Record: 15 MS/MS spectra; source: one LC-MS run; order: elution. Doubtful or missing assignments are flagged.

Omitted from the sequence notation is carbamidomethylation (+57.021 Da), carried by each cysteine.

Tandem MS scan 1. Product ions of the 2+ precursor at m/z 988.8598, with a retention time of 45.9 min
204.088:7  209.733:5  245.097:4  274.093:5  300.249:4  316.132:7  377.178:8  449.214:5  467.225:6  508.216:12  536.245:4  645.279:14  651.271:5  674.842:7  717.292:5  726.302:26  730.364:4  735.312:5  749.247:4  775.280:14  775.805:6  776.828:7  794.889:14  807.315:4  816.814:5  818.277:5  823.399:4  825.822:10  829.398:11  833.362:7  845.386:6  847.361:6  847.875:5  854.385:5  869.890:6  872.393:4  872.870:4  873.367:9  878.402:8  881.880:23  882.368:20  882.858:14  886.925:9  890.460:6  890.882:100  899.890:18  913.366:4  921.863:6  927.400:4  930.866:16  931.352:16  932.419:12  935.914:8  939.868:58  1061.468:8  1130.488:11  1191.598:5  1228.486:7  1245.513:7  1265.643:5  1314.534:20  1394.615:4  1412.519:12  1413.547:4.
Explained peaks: 939.868: parent-H3PO4++, 882.368: y15-H3PO4++, 931.352: y15++, 645.279: y5, 775.280: y13-H3PO4++, 932.419: y8, 1412.519: y12-H3PO4, 508.216: y4, 1130.488: y10-H3PO4, 825.822: y14-H3PO4++, 377.178: y3, 1061.468: y9, 1228.486: y10, 1245.513: y11-H3PO4, 467.225: b4, 845.386: y7, 651.271: b6-H3PO4, 449.214: b4-H2O, 818.277: b7-H3PO4, 536.245: b5-H3PO4, 749.247: b6
Best match: DLTHS(ph)DS(ph)ESSLHMSDR, 0.98

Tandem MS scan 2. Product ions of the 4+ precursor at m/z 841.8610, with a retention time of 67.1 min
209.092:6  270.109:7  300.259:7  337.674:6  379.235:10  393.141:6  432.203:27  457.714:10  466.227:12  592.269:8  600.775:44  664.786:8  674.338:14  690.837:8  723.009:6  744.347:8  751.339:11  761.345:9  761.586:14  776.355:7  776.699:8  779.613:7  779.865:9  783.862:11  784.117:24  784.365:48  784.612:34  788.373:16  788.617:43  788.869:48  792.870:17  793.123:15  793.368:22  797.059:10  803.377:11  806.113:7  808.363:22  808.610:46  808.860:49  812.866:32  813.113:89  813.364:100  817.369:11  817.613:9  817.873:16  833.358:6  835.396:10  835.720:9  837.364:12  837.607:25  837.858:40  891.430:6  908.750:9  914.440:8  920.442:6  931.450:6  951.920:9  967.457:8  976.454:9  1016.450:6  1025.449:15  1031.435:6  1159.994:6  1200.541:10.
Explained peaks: 600.775: y10++, 837.858: parent-NH3++++ isotope, 432.203: y3, 837.607: parent-NH3++++, 674.338: y5, 466.227: y7++, 837.364: parent-H2O++++, 817.369: parent-H3PO4++++, 803.377: y6, 751.339: y13++, 1200.541: y10, 797.059: y20+++, 835.396: y21+++, 457.714: y7-NH3++, 817.613: parent-H3PO4++++ isotope, 592.269: y10-NH3++, 270.109: internal PGD, 209.092: b2-NH3, 337.674: y5++, 1159.994: b20++, 931.450: y7
Best match: QPS(ph)DSS(ph)VDKFVLRDEATEPGDQENKPCR, 0.30; or QPSDS(ph)S(ph)VDKFVLRDEATEPGDQENKPCR, 0.30; or QPS(ph)DS(ph)SVDKFVLRDEATEPGDQENKPCR, 0.25; or something else, 0.15

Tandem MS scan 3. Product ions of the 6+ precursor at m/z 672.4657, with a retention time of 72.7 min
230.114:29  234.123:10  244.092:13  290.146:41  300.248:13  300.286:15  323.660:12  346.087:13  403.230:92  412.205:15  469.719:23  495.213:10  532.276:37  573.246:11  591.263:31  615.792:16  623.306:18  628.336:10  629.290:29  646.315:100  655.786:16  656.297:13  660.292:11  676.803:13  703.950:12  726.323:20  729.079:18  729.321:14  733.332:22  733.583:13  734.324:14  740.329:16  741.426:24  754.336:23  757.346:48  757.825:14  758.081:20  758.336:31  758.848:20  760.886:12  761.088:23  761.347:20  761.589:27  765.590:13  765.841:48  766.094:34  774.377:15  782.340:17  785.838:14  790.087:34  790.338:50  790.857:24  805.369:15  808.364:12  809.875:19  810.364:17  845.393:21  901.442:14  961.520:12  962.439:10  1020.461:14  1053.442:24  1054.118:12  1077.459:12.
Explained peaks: 646.315: y5, 403.230: y3, 757.346: y6-NH3, 290.146: y2, 532.276: y4, 591.263: b11++, 629.290: y5-NH3, 469.719: b8++, 740.329: y12-NH3++, 655.786: b12++, 615.792: y10++, 412.205: b7++, 774.377: y6, 244.092: internal DGA, 323.660: y5++
Best match: KELNSNHDGADETS(ph)EKEQQEAIEHIDEVQNEIDR, 0.60; or KELNSNHDGADET(ph)SEKEQQEAIEHIDEVQNEIDR, 0.30

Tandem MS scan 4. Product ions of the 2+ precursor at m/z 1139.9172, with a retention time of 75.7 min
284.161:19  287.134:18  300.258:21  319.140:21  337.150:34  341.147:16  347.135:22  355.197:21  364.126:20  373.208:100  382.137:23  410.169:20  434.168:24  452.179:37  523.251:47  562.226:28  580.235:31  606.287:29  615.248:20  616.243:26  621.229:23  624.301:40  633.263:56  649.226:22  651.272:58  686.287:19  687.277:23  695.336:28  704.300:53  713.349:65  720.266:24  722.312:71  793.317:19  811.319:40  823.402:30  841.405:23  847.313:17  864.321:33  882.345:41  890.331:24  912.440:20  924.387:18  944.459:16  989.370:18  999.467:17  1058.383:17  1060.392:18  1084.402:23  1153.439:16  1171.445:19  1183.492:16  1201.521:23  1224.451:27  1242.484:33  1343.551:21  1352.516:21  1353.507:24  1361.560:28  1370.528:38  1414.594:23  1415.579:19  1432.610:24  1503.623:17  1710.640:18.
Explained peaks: 373.208: y4-H3PO4, 722.312: b8, 651.272: b7, 633.263: b7-H2O, 704.300: b8-H2O, 882.345: b9, 811.319: y8-H3PO4, 1370.528: b14, 452.179: b5, 1242.484: b13, 864.321: b9-H2O, 580.235: b6, 562.226: b6-H2O, 1224.451: b13-H2O, 434.168: b5-H2O, 1353.507: b14-NH3, 382.137: internal S(ph)LT, 1084.402: b11, 347.135: b4-H2O, 1352.516: b14-H2O, 364.126: internal S(ph)LT-H2O, 1171.445: b12, 287.134: internal SQA, 1710.640: b18-H3PO4, 1153.439: b12-H2O
Best match: GGSYSQAACSDSAQGS(ph)DVS(ph)LTA, 0.75; or GGSYSQAACSDSAQGS(ph)DVSLT(ph)A, 0.10

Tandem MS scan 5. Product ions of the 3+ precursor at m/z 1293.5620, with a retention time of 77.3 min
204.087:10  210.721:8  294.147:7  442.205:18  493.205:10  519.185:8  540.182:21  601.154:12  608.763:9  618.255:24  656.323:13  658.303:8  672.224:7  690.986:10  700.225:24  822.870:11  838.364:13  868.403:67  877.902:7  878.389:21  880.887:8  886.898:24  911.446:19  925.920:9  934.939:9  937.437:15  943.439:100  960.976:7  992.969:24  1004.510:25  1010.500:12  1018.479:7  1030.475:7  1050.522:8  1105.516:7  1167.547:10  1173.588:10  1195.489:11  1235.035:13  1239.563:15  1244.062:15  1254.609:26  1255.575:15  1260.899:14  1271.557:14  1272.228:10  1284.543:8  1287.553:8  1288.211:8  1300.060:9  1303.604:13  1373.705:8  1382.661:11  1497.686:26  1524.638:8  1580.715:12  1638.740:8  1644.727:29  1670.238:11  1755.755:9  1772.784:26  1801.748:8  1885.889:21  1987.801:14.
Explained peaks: 540.182: b4, 442.205: b4-H3PO4, 937.437: y8, 1987.801: y17, 1260.899: parent-H3PO4+++, 838.364: y7, 1670.238: y31++, 1272.228: parent-CH4SO+++, 1300.060: b24++, 608.763: b11++, 658.303: b12++, 880.887: b17-H2O++, 1524.638: y13, 1287.553: parent-H2O+++, 1801.748: y15, 1050.522: y9, 294.147: y2, 1030.475: b20-H2O++
Best match: RTS(ph)DPSAAVNHVSSTTSLGENYEDDDLVNSDEVM(ox)K, 0.50; or RT(ph)SDPSAAVNHVSSTTSLGENYEDDDLVNSDEVM(ox)K, 0.40

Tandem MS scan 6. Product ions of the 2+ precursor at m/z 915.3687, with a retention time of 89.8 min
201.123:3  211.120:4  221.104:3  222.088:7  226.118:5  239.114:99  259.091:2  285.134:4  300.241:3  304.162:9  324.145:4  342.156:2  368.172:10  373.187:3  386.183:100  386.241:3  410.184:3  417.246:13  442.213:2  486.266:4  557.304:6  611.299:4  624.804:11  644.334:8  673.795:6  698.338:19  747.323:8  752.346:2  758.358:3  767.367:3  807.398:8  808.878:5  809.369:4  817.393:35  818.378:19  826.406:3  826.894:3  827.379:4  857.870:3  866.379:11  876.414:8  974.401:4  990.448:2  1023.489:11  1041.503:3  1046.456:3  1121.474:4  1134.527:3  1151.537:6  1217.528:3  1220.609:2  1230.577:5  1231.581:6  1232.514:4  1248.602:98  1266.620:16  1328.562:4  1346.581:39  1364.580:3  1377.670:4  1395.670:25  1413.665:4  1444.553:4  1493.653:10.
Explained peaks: 386.183: b3, 239.114: b2, 1346.581: y11-H3PO4, 417.246: y3, 866.379: parent-H3PO4++, 368.172: b3-H2O, 1493.653: y12-H3PO4, 304.162: y2, 807.398: y7-H3PO4, 644.334: y6-H3PO4, 747.323: y12-H3PO4++, 673.795: y11-H3PO4++, 557.304: y5-H3PO4, 226.118: internal PQ, 486.266: y4-H3PO4, 611.299: b5, 827.379: b7-H3PO4, 285.134: internal HF, 1121.474: y9-H3PO4, 974.401: y8-H3PO4, 211.120: a2, 1444.553: y11, 221.104: b2-H2O, 373.187: internal FPQ, 758.358: b6, 990.448: b8-H3PO4
Best match: THFPQFS(ph)YSAS(ph)IRE, 0.95

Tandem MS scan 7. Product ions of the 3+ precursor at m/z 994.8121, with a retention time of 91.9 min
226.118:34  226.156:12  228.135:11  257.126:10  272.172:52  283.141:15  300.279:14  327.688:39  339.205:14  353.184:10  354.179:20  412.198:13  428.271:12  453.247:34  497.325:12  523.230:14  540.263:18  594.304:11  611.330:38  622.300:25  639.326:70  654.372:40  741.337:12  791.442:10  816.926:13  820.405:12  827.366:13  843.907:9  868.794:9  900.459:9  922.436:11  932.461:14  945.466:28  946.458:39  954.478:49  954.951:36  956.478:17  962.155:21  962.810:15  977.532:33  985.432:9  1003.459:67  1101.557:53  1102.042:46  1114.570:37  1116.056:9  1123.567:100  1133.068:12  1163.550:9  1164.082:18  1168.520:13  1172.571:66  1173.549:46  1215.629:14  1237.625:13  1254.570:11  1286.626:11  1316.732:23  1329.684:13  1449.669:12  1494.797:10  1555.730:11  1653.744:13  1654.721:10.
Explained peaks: 1123.567: y21-H3PO4++, 639.326: b6, 1003.459: y18++, 1172.571: y21++, 272.172: y2, 954.478: y18-H3PO4++, 654.372: y5, 327.688: y5++, 611.330: a6, 453.247: internal PQGAV, 226.118: internal PQ, 977.532: b9, 622.300: b6-NH3, 962.155: parent-H3PO4+++, 354.179: internal PQGA, 540.263: b5, 283.141: internal PQG, 523.230: b5-NH3, 339.205: internal PQL, 1329.684: b13, 412.198: b3, 1653.744: y14, 827.366: y14++, 1168.520: y9, 428.271: y3, 228.135: internal GAV, 1555.730: y14-H3PO4, 1286.626: y11-H3PO4, 353.184: internal PPSA, 257.126: internal QGA, 1163.550: y21-H2O++
Best match: WPQGAVPQLPPSAPATSEMTTT(ph)PERPR, 0.55; or WPQGAVPQLPPSAPATS(ph)EMTTTPERPR, 0.10; or WPQGAVPQLPPSAPATSEMT(ph)TTPERPR, 0.10; or WPQGAVPQLPPSAPATSEMTT(ph)TPERPR, 0.10; or something else, 0.15

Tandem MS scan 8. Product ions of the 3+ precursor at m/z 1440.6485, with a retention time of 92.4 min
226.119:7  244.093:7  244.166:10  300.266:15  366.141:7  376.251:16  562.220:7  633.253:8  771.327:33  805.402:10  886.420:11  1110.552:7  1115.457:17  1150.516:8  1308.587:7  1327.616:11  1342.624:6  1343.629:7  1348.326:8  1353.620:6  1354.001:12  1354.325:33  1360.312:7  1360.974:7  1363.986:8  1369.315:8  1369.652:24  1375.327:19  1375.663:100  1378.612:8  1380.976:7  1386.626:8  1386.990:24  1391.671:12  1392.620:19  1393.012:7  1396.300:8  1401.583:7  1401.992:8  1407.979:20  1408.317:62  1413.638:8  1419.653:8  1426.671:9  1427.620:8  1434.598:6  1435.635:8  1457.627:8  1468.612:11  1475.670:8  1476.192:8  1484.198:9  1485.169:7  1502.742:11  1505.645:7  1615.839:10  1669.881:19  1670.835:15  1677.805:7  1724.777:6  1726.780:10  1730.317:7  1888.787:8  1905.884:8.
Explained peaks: 1408.317: parent-H3PO4+++ isotope, 771.327: b7, 1407.979: parent-H3PO4+++, 1468.612: b13, 244.166: y2, 1426.671: b26++, 1484.198: b27++, 1475.670: b27-NH3++, 1905.884: b17, 1150.516: b10, 1308.587: b12
Best match: DREGPTDHLESACPLNLPLQNNHTAADM(ox)YLS(ph)PVRS(ph)PK, 0.50; or DREGPTDHLESACPLNLPLQNNHT(ph)AADM(ox)YLSPVRS(ph)PK, 0.20; or DREGPTDHLESACPLNLPLQNNHT(ph)AADM(ox)YLS(ph)PVRSPK, 0.10; or something else, 0.20

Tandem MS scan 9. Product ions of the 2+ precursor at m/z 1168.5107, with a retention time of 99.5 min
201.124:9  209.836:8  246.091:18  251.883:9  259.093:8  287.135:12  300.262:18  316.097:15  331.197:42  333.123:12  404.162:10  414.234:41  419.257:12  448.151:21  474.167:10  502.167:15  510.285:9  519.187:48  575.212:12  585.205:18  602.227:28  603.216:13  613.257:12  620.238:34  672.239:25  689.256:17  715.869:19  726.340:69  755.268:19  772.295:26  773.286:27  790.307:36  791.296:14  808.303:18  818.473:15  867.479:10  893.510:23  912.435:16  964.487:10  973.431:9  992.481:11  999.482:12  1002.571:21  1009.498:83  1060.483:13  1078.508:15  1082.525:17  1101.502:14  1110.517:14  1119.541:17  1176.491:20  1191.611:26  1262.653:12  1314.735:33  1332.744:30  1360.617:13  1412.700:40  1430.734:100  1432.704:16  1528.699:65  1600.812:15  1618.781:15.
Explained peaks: 1430.734: y14-H3PO4, 1009.498: y9, 726.340: y6, 1528.699: y14, 519.187: b5, 331.197: y3, 414.234: y4-H3PO4, 790.307: b8-H2O, 620.238: b6, 602.227: b6-H2O, 1191.611: y11-H3PO4, 448.151: b4, 1176.491: y10, 715.869: y14-H3PO4++, 808.303: b8, 246.091: internal MN, 689.256: b7-H2O, 912.435: y8, 502.167: b5-NH3, 1618.781: y16-H3PO4, 316.097: b3-H2O, 1078.508: y10-H3PO4, 791.296: b8-NH3, 603.216: b6-NH3, 1360.617: y12, 287.135: internal NAT, 333.123: internal SMN, 613.257: y5, 1262.653: y12-H3PO4, 992.481: y9-NH3, 404.162: internal SMNA
Best match: DSMNATSTPAALS(ph)PSVLTT(ph)PSK, 0.98

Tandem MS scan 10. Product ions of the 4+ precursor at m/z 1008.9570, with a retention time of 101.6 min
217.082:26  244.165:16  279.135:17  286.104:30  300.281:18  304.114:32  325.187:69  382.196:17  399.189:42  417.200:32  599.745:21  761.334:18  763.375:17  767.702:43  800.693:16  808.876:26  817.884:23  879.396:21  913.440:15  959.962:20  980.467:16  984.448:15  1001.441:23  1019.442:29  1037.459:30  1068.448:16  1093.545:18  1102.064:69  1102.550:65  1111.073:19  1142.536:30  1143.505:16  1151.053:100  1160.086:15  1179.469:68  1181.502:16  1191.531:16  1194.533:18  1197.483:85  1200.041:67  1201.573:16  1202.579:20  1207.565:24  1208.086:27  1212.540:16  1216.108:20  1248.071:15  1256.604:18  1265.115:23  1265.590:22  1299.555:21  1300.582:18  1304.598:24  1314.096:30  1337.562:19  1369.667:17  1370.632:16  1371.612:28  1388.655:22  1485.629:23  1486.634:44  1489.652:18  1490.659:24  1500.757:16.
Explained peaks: 1151.053: y20-H3PO4++, 1197.483: b11, 325.187: internal PLN, 1179.469: b11-H2O, 1200.041: y20++, 1037.459: b10, 1019.442: b10-H2O, 808.876: b15-H2O++, 1304.598: y22-H2O++, 1207.565: y21-H3PO4++, 817.884: b15++, 879.396: b8, 1337.562: y10, 761.334: b14++, 1489.652: y25-H2O++, 763.375: y6, 382.196: y6++, 1369.667: y24-H3PO4++, 244.165: y2, 1191.531: y20-NH3++, 984.448: parent-H3PO4++++, 1248.071: y21-NH3++
Best match: EGPTDHLESACPLNLPLQNNHTAADMYLS(ph)PVRS(ph)PK, 0.45; or EGPTDHLESACPLNLPLQNNHTAADMY(ph)LSPVRS(ph)PK, 0.10; or something else, 0.45

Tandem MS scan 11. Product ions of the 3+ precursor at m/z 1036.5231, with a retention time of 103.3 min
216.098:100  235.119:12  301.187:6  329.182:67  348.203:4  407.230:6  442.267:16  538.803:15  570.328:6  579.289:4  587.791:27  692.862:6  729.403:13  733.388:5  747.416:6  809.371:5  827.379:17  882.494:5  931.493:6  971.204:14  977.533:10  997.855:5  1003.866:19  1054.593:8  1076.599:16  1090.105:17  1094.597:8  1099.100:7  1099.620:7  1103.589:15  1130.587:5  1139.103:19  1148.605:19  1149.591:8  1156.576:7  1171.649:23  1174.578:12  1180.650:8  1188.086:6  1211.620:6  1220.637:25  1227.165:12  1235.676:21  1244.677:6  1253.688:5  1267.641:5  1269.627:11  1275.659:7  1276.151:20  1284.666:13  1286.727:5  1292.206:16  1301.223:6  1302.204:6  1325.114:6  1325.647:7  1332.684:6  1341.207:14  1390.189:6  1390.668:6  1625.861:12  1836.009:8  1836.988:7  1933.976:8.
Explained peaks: 216.098: b2, 329.182: b3, 587.791: y9++, 1220.637: y21-H3PO4++, 1003.866: parent-H3PO4+++, 1139.103: y20-H3PO4++, 1148.605: b10, 827.379: y6, 1076.599: y9-H3PO4, 442.267: b4, 1103.589: y19-H3PO4++, 538.803: y9-H3PO4++, 1341.207: y23-H3PO4++, 1284.666: y22-H3PO4++, 729.403: y6-H3PO4, 235.119: internal PH, 1625.861: b15-H3PO4, 1174.578: y9, 1269.627: y21++, 1836.009: b17-H3PO4, 1933.976: b17, 1156.576: y9-H2O, 931.493: y16-H3PO4++, 692.862: y11++, 407.230: y3, 570.328: b5, 301.187: a3, 1188.086: y20++, 1390.189: y23++, 733.388: b6, 809.371: y6-H2O, 1130.587: b10-H2O, 1286.727: y11-H3PO4, 348.203: internal IPH
Best match: TNILQYASTRPPTLS(ph)PIPHIPRS(ph)PYK, 0.85; or TNILQYASTRPPT(ph)LSPIPHIPRS(ph)PYK, 0.05

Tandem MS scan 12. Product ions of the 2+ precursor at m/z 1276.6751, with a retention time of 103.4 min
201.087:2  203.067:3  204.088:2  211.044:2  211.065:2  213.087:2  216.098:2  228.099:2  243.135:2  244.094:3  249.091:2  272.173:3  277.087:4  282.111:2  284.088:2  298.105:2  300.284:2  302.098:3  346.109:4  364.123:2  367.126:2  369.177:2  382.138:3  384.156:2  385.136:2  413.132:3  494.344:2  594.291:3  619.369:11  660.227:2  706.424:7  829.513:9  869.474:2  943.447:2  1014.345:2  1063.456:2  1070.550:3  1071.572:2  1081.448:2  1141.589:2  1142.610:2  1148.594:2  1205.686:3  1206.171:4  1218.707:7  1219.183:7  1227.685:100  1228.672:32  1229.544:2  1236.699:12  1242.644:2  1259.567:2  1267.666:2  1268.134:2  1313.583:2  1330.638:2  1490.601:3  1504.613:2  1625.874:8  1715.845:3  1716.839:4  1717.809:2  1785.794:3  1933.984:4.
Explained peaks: 1227.685: parent-H3PO4++, 619.369: y5, 829.513: y7, 1625.874: b15-H3PO4, 1933.984: b17, 272.173: y2, 382.138: internal TLS(ph), 1267.666: parent-H2O++, 1148.594: b10, 216.098: b2
Best match: TNILQYASTRPPTLS(ph)PIPHIPR, 0.55; or something else, 0.45

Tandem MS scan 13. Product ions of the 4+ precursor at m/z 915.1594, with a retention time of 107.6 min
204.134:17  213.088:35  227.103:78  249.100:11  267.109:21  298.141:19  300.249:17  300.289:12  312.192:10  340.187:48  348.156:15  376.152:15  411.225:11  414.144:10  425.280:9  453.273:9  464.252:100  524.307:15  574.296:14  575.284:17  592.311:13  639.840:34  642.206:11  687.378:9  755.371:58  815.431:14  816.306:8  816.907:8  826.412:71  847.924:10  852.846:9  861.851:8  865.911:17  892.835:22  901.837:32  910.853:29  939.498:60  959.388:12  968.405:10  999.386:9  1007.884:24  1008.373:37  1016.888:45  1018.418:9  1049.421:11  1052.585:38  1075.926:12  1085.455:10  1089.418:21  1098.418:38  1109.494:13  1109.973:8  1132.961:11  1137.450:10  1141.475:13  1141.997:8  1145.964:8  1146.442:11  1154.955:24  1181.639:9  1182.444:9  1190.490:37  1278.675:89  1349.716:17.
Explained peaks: 464.252: y4, 1278.675: y11, 227.103: internal PE, 826.412: y7, 939.498: y8, 755.371: y6, 340.187: internal PEI, 1016.888: b17++, 1098.418: b18++, 1052.585: y9, 1008.373: b17-NH3++, 1190.490: b20++, 213.088: internal PD, 639.840: y11++, 901.837: b15-H2O++, 910.853: b15++, 1154.955: b19++, 1007.884: b17-H2O++, 1089.418: b18-H2O++, 267.109: b2, 298.141: internal APE, 575.284: y5-NH3, 204.134: y2, 1349.716: y12, 376.152: internal PDY, 524.307: internal PEIIA, 1141.475: b20-H3PO4++, 592.311: y5, 959.388: b16++, 249.100: b2-H2O, 642.206: b5-H2O, 411.225: internal IAPE, 1049.421: b18-H3PO4++, 1146.442: b19-NH3++, 414.144: b3, 453.273: internal PEII, 1181.639: y10, 861.851: b15-H3PO4++, 1145.964: b19-H2O++, 816.306: b7
Best match: EHM(ox)MDGVT(ph)TRTFCGTPDYIAPEIIAYQPYGK, 0.30; or EHM(ox)MDGVTT(ph)RTFCGTPDYIAPEIIAYQPYGK, 0.25; or EHM(ox)MDGVTTRT(ph)FCGTPDYIAPEIIAYQPYGK, 0.20; or EHM(ox)MDGVTTRTFCGT(ph)PDYIAPEIIAYQPYGK, 0.15

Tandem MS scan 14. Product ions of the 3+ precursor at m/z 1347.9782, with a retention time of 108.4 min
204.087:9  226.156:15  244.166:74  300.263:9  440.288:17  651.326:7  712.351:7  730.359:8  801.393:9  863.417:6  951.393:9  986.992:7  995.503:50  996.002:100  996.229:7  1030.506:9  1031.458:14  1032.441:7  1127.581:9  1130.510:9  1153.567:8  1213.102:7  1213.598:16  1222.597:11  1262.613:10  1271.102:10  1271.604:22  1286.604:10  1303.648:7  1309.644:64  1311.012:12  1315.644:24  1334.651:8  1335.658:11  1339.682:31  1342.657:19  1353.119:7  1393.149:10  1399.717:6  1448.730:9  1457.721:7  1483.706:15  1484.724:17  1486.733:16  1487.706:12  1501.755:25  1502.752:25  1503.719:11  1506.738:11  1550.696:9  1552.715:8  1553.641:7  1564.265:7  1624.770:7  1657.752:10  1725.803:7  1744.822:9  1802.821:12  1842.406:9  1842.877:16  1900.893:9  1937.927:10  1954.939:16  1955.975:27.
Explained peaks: 996.002: y18++ isotope, 244.166: y2, 995.503: y18++, 1339.682: y12, 1502.752: b15 isotope, 1501.755: b15, 1315.644: b13, 1271.604: y23++ isotope, 1484.724: b15-NH3, 440.288: y4, 1486.733: y13, 1954.939: b20-H3PO4, 226.156: y2-H2O, 1483.706: b15-H2O, 1031.458: b10, 1271.102: y23++, 1744.822: b33++, 1127.581: y10, 801.393: b8, 1130.510: b11, 730.359: b7, 651.326: internal PPATHF, 986.992: y18-NH3++, 712.351: b7-H2O
Best match: SVVSDLEADDVKGSVPLSSS(ph)PPATHFPDETEITNPVPK, 0.60; or SVVSDLEADDVKGSVPLS(ph)SSPPATHFPDETEITNPVPK, 0.15; or SVVSDLEADDVKGSVPLSS(ph)SPPATHFPDETEITNPVPK, 0.10

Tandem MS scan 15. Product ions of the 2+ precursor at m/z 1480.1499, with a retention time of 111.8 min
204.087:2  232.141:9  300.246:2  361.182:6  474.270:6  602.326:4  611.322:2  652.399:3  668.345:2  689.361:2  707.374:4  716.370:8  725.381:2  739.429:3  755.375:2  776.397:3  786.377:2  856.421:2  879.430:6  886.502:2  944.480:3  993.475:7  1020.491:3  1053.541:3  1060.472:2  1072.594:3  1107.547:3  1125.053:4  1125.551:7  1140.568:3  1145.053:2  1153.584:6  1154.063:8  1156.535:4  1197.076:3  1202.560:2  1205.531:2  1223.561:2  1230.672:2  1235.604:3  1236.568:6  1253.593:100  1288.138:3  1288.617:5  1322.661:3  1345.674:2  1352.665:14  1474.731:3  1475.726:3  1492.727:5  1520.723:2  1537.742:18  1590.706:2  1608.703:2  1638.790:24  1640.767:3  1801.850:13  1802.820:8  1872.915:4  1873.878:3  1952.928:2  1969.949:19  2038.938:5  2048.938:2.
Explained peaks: 1253.593: y10, 1638.790: y14, 1969.949: y17, 1537.742: y13, 1352.665: y11, 1801.850: y15, 232.141: y2, 716.370: y6, 993.475: y8, 1125.551: y20-H3PO4++ isotope, 361.182: y3, 474.270: y4, 879.430: y7, 1236.568: y10-NH3, 2038.938: y18-H3PO4, 1872.915: y16, 1125.053: y20-H3PO4++, 602.326: y5, 1156.535: y9, 1197.076: y22-H3PO4++, 1202.560: y21++, 1952.928: y17-NH3, 1060.472: b11-H3PO4, 725.381: b8-H3PO4, 1520.723: y13-NH3
Best match: TSS(ph)ISGPLS(ph)PAYTGQVPYNYNQLEGR, 0.35; or TS(ph)SISGPLS(ph)PAYTGQVPYNYNQLEGR, 0.30; or T(ph)SSISGPLS(ph)PAYTGQVPYNYNQLEGR, 0.15; or TSSIS(ph)GPLS(ph)PAYTGQVPYNYNQLEGR, 0.15

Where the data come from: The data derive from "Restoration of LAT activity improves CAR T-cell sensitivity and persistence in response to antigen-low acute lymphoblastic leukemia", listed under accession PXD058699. Species sampled: Homo sapiens. Experimental condition: strain: Jurkat (CD22BBz CAR clone) co-incubated with NALM6; material: cells; time: 15 min co-incubation; extract: phosphopeptides (TiO2 and Fe-NTA enrichment); fraction: high pH fraction 5. Proteins were proteolysed with trypsin. MS/MS on Q Exactive HF-X, fragmentation by HCD.